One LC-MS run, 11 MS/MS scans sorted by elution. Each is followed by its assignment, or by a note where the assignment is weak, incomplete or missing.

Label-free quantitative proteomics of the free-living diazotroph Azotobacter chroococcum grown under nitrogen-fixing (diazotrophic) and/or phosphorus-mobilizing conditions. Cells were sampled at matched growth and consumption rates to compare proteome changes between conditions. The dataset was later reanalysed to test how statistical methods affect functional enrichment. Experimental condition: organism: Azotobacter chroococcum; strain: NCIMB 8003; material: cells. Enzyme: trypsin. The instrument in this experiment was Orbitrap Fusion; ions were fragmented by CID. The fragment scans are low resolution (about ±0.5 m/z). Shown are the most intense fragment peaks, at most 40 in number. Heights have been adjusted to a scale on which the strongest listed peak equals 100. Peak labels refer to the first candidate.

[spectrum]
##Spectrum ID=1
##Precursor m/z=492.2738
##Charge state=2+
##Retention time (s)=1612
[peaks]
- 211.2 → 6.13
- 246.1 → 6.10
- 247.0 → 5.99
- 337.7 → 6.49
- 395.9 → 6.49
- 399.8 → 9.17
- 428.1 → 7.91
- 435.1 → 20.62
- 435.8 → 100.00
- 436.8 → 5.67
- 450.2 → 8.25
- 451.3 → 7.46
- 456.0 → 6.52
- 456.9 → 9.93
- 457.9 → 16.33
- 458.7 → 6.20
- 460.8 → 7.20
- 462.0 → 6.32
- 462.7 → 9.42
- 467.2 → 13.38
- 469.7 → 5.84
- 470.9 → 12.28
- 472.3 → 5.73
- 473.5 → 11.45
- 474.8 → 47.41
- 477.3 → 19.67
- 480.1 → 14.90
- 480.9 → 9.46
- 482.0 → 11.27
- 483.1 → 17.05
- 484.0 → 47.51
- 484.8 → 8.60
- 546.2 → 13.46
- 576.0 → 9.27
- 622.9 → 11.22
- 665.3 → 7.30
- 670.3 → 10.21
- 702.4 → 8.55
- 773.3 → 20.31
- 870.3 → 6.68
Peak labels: b(2) (211.2) | y(9)++ (435.8) | y(4) (474.8) | p-H2O++ (483.1) | y(5) (546.2) | y(7) (702.4) | y(8) (773.3) | y(9) (870.3)
Shortlist:
1) IPAGVANGER (0.99)
Modified residues: none; Monoisotopic mass: 982.5196 Da; Mass error: +13.7 ppm

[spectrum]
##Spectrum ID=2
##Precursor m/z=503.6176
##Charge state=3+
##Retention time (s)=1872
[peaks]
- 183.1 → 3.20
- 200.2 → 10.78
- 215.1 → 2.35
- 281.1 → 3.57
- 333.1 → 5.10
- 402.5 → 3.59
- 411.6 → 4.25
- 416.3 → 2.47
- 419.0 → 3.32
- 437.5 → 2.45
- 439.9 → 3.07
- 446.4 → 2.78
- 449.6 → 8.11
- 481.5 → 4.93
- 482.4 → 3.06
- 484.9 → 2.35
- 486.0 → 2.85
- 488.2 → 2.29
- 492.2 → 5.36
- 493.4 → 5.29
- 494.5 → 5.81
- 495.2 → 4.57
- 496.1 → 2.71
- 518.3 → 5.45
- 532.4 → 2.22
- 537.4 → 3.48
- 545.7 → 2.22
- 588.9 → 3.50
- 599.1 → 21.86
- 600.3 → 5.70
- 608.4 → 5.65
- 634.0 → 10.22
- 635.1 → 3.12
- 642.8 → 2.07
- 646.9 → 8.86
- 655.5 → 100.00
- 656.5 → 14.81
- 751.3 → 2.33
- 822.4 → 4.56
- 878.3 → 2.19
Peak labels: b(2)-NH3 (183.1) | b(2) (200.2) | y(3) (333.1) | y(4) (446.4) | b(10)++ (532.4) | b(11)++ (588.9) | y(12)++ (655.5)
Shortlist:
1) AQPKAPINENISAR (0.90)
Modified residues: none; Monoisotopic mass: 1507.8107 Da; Mass error: +13.4 ppm

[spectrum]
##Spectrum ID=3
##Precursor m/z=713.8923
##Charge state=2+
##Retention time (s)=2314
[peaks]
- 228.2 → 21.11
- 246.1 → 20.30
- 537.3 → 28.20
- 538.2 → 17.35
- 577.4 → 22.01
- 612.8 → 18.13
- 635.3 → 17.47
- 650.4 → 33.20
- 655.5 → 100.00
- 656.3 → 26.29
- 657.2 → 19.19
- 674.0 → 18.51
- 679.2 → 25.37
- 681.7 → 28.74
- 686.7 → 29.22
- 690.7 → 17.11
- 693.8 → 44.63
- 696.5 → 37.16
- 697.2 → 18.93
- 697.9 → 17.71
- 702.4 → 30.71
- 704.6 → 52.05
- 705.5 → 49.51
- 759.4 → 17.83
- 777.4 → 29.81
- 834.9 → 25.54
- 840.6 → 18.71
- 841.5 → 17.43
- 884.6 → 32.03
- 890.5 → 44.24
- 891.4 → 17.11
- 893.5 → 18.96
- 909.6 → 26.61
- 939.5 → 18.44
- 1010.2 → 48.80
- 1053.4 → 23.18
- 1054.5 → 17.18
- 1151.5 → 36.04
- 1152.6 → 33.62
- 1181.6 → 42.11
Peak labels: y(2)-H2O (228.2) | y(2) (246.1) | y(4) (537.3) | y(5) (650.4) | b(11)++ (655.5) | p-H2O++ (704.6) | b(7)-H2O (759.4) | b(7) (777.4) | b(8) (890.5) | b(8) isotope (891.4) | y(8) (893.5) | b(9) (1053.4) | b(9) isotope (1054.5) | y(10) (1151.5) | b(10) (1181.6)
Shortlist:
1) FKEEGSVIYKQV (0.99)
Modified residues: none; Monoisotopic mass: 1425.7504 Da; Mass error: +13.8 ppm

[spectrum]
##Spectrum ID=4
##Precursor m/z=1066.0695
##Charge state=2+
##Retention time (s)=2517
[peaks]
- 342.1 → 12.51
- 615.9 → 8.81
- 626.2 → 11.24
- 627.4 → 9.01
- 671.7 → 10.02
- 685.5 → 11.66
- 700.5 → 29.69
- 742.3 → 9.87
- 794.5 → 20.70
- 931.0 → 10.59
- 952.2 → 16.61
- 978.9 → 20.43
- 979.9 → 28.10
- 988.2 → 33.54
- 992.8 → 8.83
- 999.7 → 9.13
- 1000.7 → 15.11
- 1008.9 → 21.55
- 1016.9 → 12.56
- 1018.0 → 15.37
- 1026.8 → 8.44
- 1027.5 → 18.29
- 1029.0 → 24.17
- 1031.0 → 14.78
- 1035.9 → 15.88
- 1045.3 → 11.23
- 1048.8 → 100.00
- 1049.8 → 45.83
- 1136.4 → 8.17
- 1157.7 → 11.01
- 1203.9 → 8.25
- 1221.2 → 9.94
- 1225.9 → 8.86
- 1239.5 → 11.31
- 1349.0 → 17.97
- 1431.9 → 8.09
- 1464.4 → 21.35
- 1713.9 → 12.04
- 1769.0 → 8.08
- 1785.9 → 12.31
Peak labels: b(3) (342.1) | y(7) (794.5) | y(18)++ (988.2) | y(10) (1136.4) | b(16)-NH3 (1769.0) | b(16) (1785.9)
Shortlist:
1) RANAVRDVLVNEYGVEGNR (0.90)
Modified residues: none; Monoisotopic mass: 2130.0930 Da; Mass error: +14.7 ppm

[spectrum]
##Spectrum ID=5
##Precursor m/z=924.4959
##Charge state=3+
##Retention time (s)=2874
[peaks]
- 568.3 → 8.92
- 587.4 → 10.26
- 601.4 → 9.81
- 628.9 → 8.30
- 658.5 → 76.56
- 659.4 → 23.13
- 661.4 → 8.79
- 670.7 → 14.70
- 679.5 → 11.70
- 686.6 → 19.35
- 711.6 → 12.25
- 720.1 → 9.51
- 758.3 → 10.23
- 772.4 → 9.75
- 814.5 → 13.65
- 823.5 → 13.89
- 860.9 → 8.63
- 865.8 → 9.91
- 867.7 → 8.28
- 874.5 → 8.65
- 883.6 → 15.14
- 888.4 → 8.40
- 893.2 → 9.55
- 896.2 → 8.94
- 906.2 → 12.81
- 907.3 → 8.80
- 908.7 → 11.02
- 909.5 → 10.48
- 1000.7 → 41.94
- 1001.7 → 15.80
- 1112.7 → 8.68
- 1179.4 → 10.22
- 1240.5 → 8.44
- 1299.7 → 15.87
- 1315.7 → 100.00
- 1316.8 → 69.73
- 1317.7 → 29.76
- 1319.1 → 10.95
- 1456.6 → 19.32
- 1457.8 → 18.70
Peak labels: y(5) (587.4) | b(12)++ (628.9) | y(12)++ (658.5) | b(13)++ (679.5) | y(6) (686.6) | b(14)-H2O++ (720.1) | y(14)++ (758.3) | b(7) (772.4) | y(7) (814.5) | y(19)++ or y(9) (1000.7) | y(24)++ or b(25)++ (1299.7) | y(12) (1315.7) | y(12) isotope (1316.8) | b(14) (1456.6) | b(14) isotope (1457.8)
Shortlist:
1) SSIQNNKPATSQTVPSMADKVALIDR (0.90)
Modified residues: none; Monoisotopic mass: 2770.4283 Da; Mass error: +13.5 ppm

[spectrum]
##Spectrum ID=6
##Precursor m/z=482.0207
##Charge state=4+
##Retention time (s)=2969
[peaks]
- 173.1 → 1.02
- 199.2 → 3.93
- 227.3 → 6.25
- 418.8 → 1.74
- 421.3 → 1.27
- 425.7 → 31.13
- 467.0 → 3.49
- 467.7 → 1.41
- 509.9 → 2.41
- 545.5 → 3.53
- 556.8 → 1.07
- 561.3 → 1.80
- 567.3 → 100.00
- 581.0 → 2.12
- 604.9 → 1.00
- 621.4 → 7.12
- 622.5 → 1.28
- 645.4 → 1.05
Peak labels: a(2) (199.2) | b(2) (227.3) | y(10)++ (509.9) | y(11)++ (545.5) | y(17)+++ (567.3) | y(12)++ (581.0)
Shortlist:
1) ILPLAQEAAGGHLDGIGHR (0.90)
Modified residues: none; Monoisotopic mass: 1924.0279 Da; Mass error: +13.4 ppm

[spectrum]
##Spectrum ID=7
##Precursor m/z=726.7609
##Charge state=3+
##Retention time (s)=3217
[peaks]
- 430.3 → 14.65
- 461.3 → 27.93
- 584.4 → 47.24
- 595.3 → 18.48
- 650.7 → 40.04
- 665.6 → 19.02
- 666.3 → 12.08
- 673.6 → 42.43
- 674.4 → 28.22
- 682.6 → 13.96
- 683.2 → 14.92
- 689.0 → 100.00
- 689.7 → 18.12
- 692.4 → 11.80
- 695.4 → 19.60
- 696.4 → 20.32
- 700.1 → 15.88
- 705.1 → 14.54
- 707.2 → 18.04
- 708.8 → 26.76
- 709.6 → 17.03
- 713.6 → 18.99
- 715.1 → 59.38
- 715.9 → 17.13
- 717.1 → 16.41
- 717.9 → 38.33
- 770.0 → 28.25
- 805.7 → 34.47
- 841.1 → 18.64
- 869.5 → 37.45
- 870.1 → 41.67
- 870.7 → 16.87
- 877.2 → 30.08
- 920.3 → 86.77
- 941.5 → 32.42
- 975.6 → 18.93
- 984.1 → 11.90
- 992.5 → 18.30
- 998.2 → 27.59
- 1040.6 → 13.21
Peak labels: b(13)-H2O++ (595.3) | y(21)+++ (689.0) | y(14)++ (713.6) | y(15)++ (770.0) | y(16)++ (805.7) | y(17)++ (841.1) | y(18)++ (869.5) | y(19)++ (920.3) | y(20)++ (984.1)
Shortlist:
1) NPQTGAALQIAAAKLPGFKPGK (0.70)
2) NPQTGAAIQIAAAKLPGFKPGK (0.20)
Mass alone cannot separate the I and L versions.

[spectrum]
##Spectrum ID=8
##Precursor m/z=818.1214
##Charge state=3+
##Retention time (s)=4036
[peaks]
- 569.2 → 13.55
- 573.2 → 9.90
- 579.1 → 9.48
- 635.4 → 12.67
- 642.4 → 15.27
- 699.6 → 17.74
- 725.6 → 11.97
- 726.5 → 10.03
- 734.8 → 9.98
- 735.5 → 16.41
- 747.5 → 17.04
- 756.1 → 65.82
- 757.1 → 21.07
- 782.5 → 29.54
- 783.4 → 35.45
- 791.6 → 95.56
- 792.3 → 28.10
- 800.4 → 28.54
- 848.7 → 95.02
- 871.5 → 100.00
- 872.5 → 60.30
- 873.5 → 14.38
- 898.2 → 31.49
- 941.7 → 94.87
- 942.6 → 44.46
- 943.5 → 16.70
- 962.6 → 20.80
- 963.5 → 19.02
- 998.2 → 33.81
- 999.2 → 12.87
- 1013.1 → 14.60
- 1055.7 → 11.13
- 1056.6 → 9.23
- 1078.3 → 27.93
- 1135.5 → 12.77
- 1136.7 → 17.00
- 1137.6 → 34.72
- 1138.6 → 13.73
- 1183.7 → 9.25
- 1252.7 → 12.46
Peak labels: b(11)++ (579.1) | b(12)++ (635.4) | b(13)++ (699.6) | b(14)++ (756.1) | b(15)-H2O++ (782.5) | b(15)++ (791.6) | y(8) (871.5) | y(8) isotope (872.5) | y(10) (1055.7) | y(10) isotope (1056.6) | y(11) (1183.7)
Shortlist:
1) TREQLDATLGALQLAPSAEQLAR (0.60)
2) other (0.40)

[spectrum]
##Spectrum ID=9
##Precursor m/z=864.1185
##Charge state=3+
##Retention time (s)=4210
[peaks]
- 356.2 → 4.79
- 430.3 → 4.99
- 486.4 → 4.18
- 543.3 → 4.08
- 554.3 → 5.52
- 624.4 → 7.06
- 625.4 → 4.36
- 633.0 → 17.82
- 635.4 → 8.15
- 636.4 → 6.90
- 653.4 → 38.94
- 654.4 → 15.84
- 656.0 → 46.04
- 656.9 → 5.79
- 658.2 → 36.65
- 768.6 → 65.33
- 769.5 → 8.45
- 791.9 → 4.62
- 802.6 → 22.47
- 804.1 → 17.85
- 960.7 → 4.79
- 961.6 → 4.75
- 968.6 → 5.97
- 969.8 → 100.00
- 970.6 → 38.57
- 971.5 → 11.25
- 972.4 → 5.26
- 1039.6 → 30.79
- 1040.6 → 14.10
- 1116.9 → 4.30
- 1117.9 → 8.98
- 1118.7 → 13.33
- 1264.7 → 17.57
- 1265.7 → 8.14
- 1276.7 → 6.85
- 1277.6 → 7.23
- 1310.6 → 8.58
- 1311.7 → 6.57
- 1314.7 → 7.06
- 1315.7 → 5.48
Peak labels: b(4) (356.2) | y(4) (430.3) | y(5) (543.3) | b(6) (554.3) | b(7)-H2O (635.4) | b(7) (653.4) | b(7) isotope (654.4) | y(12)++ (658.2) | y(19)-H2O++ (960.7) | y(19)++ (969.8) | b(23)++ (1116.9) | y(22)++ (1117.9) | b(14) (1276.7) | y(12) (1314.7) | y(12) isotope (1315.7)
Shortlist:
1) QAGVPTVPGSDGPLPEDEETALAIAR (0.90)
Modified residues: none; Monoisotopic mass: 2589.2922 Da; Mass error: +16.0 ppm

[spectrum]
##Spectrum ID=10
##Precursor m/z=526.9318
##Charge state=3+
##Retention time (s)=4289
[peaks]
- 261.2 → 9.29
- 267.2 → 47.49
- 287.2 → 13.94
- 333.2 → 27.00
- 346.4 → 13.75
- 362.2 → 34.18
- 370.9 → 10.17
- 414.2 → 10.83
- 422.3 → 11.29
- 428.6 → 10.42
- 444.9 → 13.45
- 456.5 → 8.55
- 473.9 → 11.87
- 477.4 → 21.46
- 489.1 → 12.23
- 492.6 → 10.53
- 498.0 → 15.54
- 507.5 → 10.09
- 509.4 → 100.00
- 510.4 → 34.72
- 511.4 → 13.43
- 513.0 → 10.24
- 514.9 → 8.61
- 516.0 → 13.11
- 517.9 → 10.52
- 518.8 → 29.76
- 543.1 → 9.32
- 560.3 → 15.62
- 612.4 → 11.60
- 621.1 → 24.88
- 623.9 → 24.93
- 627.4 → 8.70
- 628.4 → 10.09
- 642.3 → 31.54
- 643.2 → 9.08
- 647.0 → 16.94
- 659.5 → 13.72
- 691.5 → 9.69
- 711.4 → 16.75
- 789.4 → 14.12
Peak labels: b(3) (287.2) | y(3) (333.2) | y(6)++ (346.4) | b(8)++ (444.9) | y(8)++ (477.4) | y(5) (560.3) | b(11)++ (623.9) | y(11)++ (647.0) | b(12)++ (659.5) | y(6) (691.5) | b(7) (789.4)
Shortlist:
1) DGNPEIYVMNLASR (0.99)
Modified residues: none; Monoisotopic mass: 1577.7508 Da; Mass error: +14.4 ppm

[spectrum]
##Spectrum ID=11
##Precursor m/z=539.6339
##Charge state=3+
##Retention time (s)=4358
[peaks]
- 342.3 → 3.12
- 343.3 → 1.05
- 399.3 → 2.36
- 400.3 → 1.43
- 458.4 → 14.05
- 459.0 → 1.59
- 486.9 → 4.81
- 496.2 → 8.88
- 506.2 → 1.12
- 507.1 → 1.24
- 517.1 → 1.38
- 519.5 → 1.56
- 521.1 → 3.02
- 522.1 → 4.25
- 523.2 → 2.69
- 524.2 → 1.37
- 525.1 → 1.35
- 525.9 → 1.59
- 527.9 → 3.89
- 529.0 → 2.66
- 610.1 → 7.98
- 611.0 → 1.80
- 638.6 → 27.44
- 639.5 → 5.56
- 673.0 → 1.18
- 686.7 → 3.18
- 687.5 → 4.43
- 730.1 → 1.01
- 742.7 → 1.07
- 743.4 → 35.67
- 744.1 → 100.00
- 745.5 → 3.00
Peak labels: y(3) (342.3) | y(4) (399.3) | b(13)+++ (458.4) | b(14)+++ (496.2) | y(10)++ (521.1) | b(11)++ (610.1) | b(12)++ (638.6) | b(14)++ (743.4)
Shortlist:
1) KFDVSDAIRDAGPLL (0.90)
Modified residues: none; Monoisotopic mass: 1615.8570 Da; Mass error: +14.1 ppm